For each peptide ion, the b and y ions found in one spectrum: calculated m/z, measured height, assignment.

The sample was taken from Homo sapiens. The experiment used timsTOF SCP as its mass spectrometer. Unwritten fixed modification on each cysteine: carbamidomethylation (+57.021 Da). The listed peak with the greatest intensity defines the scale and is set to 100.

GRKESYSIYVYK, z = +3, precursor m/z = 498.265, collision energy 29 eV
279.65  46 [b5^2]
342.22  96 [b3]
361.19  77 [b6^2]
404.70  100 [b7^2]
409.24  84 [y3]
542.77  15 [b9^2]
558.30  40 [b5]
572.31  52 [y4]
592.31  43 [b10^2]
685.39  39 [y5]
718.38  93 [y11^2]
721.36  56 [b6]
772.42  54 [y6]
808.39  44 [b7]
921.48  15 [b8]
1084.54  47 [b9]
1346.67  7 [b11]

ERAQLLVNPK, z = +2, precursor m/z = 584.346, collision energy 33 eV
358.21  100 [y3]
457.28  18 [y4]
598.33  66 [b5]
711.41  49 [b6]
810.48  50 [b7]

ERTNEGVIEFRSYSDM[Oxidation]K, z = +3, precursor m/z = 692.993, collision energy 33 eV
294.15  79 [y2]
393.69  92 [b7^2]
496.21  88 [y4]
687.31  47 [b6]
709.85  100 [b12^2]
724.35  42 [y12^2]
786.37  82 [b7]
892.42  62 [b15^2]
899.46  55 [b8]
965.93  79 [b16^2]
1668.80  8 [b14]

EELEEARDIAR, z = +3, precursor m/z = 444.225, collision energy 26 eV
359.24  86 [y3]
415.73  69 [y7^2]
474.27  73 [y4]
480.25  100 [y8^2]
536.79  60 [y9^2]
601.31  91 [y10^2]

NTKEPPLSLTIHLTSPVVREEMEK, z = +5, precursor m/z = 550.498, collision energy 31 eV
285.65  100 [b5^2]
334.17  69 [b6^2]
473.24  23 [b4]
510.26  47 [y8^2]
558.79  50 [y9^2]
570.29  50 [b5]
652.83  39 [y11^2]
667.34  17 [b6]
777.90  40 [y13^2]
816.95  4 [b15^2]
821.38  9 [y6]
1116.57  18 [y9]